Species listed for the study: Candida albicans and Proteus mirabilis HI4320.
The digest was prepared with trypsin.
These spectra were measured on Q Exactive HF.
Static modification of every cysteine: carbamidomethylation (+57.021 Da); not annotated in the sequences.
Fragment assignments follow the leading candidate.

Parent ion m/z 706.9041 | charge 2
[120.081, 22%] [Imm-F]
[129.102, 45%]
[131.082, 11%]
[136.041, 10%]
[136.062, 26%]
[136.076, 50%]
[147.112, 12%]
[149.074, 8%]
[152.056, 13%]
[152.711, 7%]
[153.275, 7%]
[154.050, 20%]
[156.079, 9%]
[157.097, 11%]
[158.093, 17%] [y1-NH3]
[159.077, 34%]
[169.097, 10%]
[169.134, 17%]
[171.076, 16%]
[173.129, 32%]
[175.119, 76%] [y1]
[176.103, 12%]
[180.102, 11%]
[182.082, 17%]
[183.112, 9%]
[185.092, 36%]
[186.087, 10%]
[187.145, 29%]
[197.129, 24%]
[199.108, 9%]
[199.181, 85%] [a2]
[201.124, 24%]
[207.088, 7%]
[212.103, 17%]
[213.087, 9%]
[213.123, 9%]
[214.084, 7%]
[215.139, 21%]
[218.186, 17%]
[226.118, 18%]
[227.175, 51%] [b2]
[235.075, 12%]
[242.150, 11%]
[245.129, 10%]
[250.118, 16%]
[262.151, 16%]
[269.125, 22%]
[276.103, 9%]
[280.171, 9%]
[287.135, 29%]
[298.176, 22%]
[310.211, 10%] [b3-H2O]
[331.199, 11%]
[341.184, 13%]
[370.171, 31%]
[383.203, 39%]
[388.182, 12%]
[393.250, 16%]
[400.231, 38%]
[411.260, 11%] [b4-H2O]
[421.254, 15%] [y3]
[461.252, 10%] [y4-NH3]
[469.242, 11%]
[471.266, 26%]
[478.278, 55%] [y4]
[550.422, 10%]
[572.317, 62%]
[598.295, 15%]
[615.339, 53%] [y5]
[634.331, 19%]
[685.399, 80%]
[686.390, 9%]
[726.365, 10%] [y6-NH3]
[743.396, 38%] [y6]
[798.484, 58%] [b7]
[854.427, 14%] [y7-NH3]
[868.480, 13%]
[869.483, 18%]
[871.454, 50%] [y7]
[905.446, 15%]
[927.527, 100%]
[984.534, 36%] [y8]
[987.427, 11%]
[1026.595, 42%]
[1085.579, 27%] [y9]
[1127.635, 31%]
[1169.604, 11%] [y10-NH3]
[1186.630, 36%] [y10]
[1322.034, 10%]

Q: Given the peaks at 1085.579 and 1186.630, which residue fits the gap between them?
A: Peak-to-peak difference 101.051; matches threonine (T), residue mass 101.048.

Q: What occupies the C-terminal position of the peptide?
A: Arginine (R).

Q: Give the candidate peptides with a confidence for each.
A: LLTTLQQHGFVR
Est. probability: 99%